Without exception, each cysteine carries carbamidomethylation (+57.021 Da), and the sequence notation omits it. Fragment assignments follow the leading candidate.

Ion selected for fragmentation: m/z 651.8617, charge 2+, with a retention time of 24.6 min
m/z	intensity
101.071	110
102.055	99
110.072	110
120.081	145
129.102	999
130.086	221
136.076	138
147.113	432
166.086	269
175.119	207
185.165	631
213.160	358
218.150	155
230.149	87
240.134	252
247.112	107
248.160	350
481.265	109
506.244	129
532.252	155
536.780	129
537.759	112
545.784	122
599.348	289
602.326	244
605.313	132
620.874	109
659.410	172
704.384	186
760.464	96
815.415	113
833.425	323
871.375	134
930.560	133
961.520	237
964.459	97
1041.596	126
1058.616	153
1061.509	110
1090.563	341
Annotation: y1 +K 147.113, y2 +T 248.160, y4 +EE 506.244, y5 +V 605.313, y6 +V 704.384, y7 +E 833.425, y8 +K 961.520, y8++ 481.265, y9 +E 1090.563, y9++ 545.784, y10++ +L 602.326, b2 +VL 213.160, y1-H2O 129.102, y1-NH3 130.086, y2-H2O 230.149, y7-H2O 815.415, y9-H2O++ 536.780, a2 185.165, Imm-E 102.055
Candidates, best first:
- VLEKEVVEETK (prob. 99%)
Modified residues: none | Theoretical neutral mass: 1301.7078 Da | Explained intensity: 62% | Measured neutral mass: 1301.709 Da | Order not fixed by the main ion series: none

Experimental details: Species sampled: Nasonia vitripennis. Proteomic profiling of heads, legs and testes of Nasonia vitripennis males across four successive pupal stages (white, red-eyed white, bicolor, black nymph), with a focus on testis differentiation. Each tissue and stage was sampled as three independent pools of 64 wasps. Cleavage enzyme: trypsin. Mass spectrometer: Q Exactive HF.